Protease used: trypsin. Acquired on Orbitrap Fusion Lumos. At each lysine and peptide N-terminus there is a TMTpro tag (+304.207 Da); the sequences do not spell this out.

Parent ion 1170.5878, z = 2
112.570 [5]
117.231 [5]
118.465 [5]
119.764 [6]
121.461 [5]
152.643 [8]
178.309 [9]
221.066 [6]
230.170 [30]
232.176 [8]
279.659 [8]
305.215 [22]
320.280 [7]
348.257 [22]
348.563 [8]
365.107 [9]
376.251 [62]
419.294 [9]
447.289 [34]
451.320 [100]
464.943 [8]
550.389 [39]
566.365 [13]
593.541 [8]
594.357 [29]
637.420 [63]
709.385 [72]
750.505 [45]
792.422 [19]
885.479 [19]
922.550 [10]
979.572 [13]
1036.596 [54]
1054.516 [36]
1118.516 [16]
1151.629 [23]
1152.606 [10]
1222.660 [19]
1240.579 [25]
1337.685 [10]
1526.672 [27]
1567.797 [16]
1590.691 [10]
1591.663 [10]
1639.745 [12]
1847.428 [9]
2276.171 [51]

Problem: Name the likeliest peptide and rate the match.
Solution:
1. AAFDM[+15.9949]FDADGGGDISVK - high

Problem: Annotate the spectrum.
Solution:
305.215	whole tag
348.257	a1
376.251	b1
419.294	a2
447.289	b2
451.320	y1
550.389	y2
566.365	a3
594.357	b3
637.420	y3
709.385	b4
750.505	y4
792.422	b5-CH4SO
922.550	y6
979.572	y7
1036.596	y8
1054.516	b7-CH4SO
1118.516	b7
1151.629	y9
1222.660	y10
1240.579	b9-CH4SO
1337.685	y11
1526.672	b13-CH4SO
1567.797	y13-CH4SO

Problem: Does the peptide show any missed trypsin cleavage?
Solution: Zero.

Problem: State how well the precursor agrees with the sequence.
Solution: We calculate m/z 1170.5873, so the error is +0.4 ppm.